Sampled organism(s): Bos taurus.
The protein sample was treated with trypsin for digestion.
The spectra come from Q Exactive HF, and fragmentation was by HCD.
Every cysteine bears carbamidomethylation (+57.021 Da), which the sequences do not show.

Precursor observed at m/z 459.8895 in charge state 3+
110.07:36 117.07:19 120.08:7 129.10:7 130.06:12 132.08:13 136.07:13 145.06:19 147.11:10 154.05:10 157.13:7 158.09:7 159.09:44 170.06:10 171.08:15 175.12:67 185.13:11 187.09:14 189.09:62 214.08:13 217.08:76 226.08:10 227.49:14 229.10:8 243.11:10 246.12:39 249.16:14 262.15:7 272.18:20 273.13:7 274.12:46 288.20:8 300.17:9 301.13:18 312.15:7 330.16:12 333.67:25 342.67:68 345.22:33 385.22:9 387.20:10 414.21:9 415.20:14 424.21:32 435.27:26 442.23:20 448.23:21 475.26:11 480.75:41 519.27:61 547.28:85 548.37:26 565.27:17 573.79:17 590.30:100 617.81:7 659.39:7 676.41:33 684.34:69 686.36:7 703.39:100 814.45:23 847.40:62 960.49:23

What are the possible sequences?
GSSWLYHSDAVR (99%)

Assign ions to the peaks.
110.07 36 imm(H)
117.07 19 a2
120.08 7 ?
129.10 7 ?
130.06 12 ?
132.08 13 ?
136.07 13 imm(Y)
145.06 19 b2
147.11 10 ?
154.05 10 ?
157.13 7 ?
158.09 7 y1-NH3
159.09 44 imm(W)
170.06 10 ?
171.08 15 ?
175.12 67 y1
185.13 11 ?
187.09 14 ?
189.09 62 ?
214.08 13 b3-H2O
217.08 76 ?
226.08 10 ?
227.49 14 ?
229.10 8 ?
243.11 10 ?
246.12 39 int. SW-CO
249.16 14 ?
262.15 7 ?
272.18 20 int. WL-CO
273.13 7 int. YH-CO
274.12 46 int. SW
288.20 8 ?
300.17 9 int. WL
301.13 18 int. YH
312.15 7 ?
330.16 12 ?
333.67 25 y6-H2O++
342.67 68 y6++
345.22 33 y3
385.22 9 ?
387.20 10 int. SWL
414.21 9 int. LYH
415.20 14 y7-H2O++
424.21 32 y7++
435.27 26 ?
442.23 20 ?
448.23 21 ?
475.26 11 ?
480.75 41 y8++
519.27 61 ?
547.28 85 y5
548.37 26 ?
565.27 17 y9-NH3++
573.79 17 y9++
590.30 100 ?
617.81 7 ?
659.39 7 ?
676.41 33 ?
684.34 69 y6
686.36 7 ?
703.39 100 ?
814.45 23 ?
847.40 62 y7
960.49 23 y8
Probable second peptide in the scan: SELAAWSR (2+), giving 217.08 b2, 262.15 y2, 330.16 b3, 448.23 y3, 519.27 y4, 590.30 y5, 703.39 y6